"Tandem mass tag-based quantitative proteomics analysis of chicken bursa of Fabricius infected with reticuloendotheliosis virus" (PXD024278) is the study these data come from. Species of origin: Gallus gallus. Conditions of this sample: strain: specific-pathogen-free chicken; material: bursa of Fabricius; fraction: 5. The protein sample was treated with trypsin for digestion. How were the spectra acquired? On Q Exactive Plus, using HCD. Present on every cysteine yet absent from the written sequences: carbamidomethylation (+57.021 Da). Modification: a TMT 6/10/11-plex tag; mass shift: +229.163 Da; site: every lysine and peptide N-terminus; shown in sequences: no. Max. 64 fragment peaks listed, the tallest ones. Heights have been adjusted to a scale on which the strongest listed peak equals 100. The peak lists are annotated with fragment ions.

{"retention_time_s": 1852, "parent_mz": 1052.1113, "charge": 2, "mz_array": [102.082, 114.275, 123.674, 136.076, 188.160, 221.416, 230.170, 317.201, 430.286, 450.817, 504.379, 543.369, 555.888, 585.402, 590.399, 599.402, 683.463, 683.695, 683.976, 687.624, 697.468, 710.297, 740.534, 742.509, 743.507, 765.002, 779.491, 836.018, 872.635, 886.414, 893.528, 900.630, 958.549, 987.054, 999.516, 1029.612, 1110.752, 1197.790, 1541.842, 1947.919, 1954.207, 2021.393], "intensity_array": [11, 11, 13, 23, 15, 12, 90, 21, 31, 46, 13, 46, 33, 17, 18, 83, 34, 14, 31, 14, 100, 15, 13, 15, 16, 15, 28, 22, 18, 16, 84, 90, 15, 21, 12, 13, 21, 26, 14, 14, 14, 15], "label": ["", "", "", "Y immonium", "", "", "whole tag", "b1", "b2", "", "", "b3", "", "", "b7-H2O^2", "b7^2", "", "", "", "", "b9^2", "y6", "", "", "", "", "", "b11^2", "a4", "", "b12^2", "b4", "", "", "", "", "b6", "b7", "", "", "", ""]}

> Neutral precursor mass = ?
A neutral mass of 2102.208 Da follows from (m/z − 1.00728) × 2.

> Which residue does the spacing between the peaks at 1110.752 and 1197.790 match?
The distance between the peaks is 87.038, which fits the residue mass of serine (S), 87.032.

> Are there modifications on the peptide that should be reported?
The answer is no.

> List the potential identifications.
SILKPLSPVYNDEGL (very strong, 99%)

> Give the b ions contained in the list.
b1, b2, b3, b4, b6, b7, b9, b11 and b12.

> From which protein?
Ubiquinol-cytochrome c chaperone domain-containing protein (RCJMB04_22h24, Q5ZIZ3), residues 288 to 302 (other genes whose proteins hold it: 1).

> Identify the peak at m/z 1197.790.
At m/z 1197.790: b7, corresponding to the first 7 residues (SILKPLS), charge 1+.